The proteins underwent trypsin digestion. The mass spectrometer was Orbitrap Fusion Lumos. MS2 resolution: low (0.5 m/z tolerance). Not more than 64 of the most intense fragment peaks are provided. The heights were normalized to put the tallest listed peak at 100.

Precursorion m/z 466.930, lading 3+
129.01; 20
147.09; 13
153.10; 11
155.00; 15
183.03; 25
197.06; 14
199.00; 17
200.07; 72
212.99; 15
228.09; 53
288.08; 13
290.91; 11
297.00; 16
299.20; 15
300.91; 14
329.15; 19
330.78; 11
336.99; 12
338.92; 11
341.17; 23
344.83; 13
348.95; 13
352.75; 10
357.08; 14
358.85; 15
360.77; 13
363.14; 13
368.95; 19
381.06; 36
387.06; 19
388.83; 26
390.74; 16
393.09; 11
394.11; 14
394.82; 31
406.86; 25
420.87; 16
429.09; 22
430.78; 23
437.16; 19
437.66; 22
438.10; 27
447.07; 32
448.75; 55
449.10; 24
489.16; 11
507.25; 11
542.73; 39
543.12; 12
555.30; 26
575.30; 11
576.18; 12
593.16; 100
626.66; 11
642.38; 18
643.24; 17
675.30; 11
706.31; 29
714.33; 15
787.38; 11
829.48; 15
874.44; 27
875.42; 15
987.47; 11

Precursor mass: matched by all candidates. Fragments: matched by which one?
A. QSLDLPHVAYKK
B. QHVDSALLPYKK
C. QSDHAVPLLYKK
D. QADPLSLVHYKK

Option D.

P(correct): 99%
Ions assigned: b_2 = 200.07; y_9++ = 542.73; y_7 = 874.44; b_2-NH3 = 183.03; y_7++ = 437.66; b_3-H2O = 297.00; y_7 13C = 875.42; b_4-H2O or y_6++ = 394.11; b_7++ = 363.14; y_1 = 147.09; y_4 = 575.30; y_8 = 987.47; b_5-H2O = 507.25; y_6 = 787.38